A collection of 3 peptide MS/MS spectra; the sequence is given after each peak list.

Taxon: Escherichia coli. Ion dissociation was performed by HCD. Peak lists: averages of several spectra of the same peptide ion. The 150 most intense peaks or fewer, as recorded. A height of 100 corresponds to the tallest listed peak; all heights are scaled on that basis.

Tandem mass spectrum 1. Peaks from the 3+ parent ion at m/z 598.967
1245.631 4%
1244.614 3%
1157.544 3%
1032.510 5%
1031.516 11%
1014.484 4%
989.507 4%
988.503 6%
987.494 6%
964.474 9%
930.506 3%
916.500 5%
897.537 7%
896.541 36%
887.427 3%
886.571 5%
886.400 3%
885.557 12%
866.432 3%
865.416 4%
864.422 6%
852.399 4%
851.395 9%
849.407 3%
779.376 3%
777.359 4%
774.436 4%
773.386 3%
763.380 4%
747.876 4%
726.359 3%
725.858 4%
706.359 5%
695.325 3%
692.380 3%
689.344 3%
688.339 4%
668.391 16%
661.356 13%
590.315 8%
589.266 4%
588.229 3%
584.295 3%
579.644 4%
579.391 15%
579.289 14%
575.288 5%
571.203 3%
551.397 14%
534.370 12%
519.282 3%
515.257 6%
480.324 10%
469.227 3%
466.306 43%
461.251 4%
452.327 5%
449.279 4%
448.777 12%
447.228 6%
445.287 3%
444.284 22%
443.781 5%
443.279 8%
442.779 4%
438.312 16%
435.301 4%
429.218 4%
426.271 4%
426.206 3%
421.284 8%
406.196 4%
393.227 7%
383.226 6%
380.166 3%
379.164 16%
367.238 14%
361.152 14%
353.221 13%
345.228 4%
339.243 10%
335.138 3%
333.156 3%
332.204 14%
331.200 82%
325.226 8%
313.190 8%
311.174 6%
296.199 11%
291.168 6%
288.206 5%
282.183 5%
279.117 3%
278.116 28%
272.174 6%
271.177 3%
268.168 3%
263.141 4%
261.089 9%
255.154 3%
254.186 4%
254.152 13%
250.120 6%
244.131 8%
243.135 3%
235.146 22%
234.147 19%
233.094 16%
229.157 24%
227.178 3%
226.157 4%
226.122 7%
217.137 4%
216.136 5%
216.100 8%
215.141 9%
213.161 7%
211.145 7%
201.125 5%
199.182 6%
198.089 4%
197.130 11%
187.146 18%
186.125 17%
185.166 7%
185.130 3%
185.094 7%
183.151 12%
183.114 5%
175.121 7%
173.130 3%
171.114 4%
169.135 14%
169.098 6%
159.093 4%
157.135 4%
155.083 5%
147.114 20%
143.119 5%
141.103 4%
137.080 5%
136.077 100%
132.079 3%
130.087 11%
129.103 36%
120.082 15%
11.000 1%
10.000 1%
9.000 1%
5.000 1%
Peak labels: 136.077 imm Y, 331.200 y3, 129.103 y1-H2O, 278.116 b2, 444.284 y4, 147.114 y1, 234.147 y2, 379.164 b3, 332.204 y3 13C, 361.152 b3-H2O, 130.087 y1-NH3, 261.089 b2-NH3, 313.190 y3-H2O, 250.120 a2, 137.080 imm Y 13C, 216.136 y2-H2O, 589.266 b6-NH3, 429.218 y8-NH3^2+, 688.339 b7-NH3, 426.271 y4-H2O, 445.287 y4 13C, 279.117 b2 13C, 689.344 b7-NH3 13C, 380.166 b3 13C
Best match: YNTLGGVCLNVGC[Carbamidomethyl]IPSK
Conf.: confident, 99%
Calculated monoisotopic mass: 1793.8804 Da; Share of listed intensity explained: 32%; Bond coverage: 6 of 16; Residues the ladder does not order: Y1-N2, L4-C13

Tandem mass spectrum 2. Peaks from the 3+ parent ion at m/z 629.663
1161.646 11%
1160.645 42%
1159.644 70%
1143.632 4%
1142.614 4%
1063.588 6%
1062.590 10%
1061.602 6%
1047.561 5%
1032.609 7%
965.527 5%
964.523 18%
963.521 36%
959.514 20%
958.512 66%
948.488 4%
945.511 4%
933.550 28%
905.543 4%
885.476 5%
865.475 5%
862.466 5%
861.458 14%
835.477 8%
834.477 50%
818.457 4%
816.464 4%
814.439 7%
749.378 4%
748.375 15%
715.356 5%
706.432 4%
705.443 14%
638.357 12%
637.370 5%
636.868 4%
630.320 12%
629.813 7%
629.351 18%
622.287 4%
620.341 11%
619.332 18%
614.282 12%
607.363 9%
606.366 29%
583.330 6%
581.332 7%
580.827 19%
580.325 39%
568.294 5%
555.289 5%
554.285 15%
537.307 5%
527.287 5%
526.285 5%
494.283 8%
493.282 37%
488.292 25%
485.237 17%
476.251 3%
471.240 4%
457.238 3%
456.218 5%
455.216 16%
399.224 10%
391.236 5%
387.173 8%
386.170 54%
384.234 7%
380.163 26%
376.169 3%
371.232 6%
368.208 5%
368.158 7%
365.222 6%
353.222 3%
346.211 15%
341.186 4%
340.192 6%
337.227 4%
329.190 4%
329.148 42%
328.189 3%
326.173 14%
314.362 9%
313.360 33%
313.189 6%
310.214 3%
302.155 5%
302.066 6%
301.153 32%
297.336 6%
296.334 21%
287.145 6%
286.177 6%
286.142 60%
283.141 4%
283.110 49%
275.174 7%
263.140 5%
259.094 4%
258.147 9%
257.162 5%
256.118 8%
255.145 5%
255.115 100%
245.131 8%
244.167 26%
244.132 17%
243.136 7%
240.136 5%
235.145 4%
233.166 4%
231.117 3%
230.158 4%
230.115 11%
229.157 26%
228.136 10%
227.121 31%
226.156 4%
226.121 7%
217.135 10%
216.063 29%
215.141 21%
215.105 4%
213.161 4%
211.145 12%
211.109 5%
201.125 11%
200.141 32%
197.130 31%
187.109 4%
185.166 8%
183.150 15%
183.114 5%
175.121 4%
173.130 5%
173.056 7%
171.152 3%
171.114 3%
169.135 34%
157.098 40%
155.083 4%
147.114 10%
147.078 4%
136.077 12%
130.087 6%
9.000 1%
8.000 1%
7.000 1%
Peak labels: 1159.644 y10, 286.142 b3, 834.477 y7, 1160.645 y10 13C, 580.325 y10^2+, 493.282 y4, 963.521 y8, 606.366 y5, 580.827 y10^2+ 13C, 964.523 y8 13C, 455.216 internal PVEE, 346.211 y3, 554.285 internal PVEEV, 326.173 internal PVE, 1161.646 y10 13C2, 147.114 y1, 1062.590 y9, 258.147 a3, 607.363 y5 13C, 494.283 y4 13C, 835.477 y7 13C, 581.332 y10^2+ 13C2, 275.174 y2, 173.056 b2, 287.145 b3 13C, 1063.588 y9 13C, 130.087 y1-NH3, 257.162 y2-H2O, 965.527 y8 13C2, 637.370 y11^2+ 13C, 555.289 internal PVEEV 13C, 456.218 internal PVEE 13C, 945.511 y8-H2O, 636.868 y11^2+, 816.464 y7-H2O, 1143.632 y10-NH3 13C, 1142.614 y10-NH3, 310.214 internal IPV, 353.222 y6^2+, 457.238 internal VEEV, 476.251 y4-NH3
Best match: GDLGVE[Carboxy]IPVEEVIFAQK
Conf.: confident, 99%
Calculated monoisotopic mass: 1885.9673 Da; Share of listed intensity explained: 31%; Bond coverage: 13 of 16; Residues the ladder does not order: G1-D2, G4-E6

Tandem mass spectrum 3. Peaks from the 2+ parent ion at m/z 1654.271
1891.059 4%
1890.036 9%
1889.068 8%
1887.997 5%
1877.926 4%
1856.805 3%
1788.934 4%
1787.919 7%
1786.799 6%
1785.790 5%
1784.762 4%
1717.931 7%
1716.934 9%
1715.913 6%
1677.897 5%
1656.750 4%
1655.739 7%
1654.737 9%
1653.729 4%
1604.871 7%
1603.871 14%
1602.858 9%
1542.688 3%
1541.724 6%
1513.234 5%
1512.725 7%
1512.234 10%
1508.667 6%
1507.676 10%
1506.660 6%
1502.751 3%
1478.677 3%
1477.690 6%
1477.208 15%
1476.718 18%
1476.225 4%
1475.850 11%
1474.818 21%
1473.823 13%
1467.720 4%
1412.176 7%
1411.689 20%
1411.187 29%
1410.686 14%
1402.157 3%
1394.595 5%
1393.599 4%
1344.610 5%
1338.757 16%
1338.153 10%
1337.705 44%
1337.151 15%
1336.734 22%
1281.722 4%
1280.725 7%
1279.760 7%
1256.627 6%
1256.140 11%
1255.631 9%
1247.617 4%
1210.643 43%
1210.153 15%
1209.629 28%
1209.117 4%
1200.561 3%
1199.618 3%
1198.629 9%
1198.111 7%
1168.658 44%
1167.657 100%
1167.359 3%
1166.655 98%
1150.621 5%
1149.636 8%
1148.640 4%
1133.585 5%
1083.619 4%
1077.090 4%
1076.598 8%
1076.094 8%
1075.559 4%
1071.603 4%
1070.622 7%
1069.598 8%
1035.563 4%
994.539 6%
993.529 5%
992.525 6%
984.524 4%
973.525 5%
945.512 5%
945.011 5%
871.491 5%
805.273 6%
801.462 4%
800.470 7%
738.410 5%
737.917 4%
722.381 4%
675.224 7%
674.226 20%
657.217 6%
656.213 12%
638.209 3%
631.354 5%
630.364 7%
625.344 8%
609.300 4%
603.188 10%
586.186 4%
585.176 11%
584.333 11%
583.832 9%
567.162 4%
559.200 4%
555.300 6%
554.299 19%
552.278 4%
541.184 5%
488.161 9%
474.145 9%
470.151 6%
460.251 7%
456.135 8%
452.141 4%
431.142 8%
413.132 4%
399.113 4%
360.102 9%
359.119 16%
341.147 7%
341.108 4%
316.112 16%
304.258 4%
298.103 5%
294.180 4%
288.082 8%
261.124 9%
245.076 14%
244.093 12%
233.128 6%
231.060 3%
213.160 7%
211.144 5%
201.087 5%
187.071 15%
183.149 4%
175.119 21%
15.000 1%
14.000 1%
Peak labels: 1167.657 y12 13C, 1166.655 y12, 1168.658 y12 13C2, 1210.643 y23^2+, 1336.734 y14, 175.119 y1, 316.112 b3, 245.076 b2, 360.102 internal DED, 1069.598 y11, 1149.636 y12-NH3, 1279.760 y13, 630.364 y6, 800.470 y8, 460.251 y4, 1150.621 y12-NH3 13C, 871.491 y9, 298.103 b3-H2O, 801.462 y8 13C, 1148.640 y12-H2O
Best match: DEAM[Oxidation]FYDEDYVTALEYGLPPTAGLGIGIDR
Conf.: fairly confident, 90%
Calculated monoisotopic mass: 3306.5278 Da; Share of listed intensity explained: 31%; Bond coverage: 12 of 29; Residues the ladder does not order: D1-E2, M4-D7, E8-Y16, P20-T21, G23-L24, G25-I26, G27-D29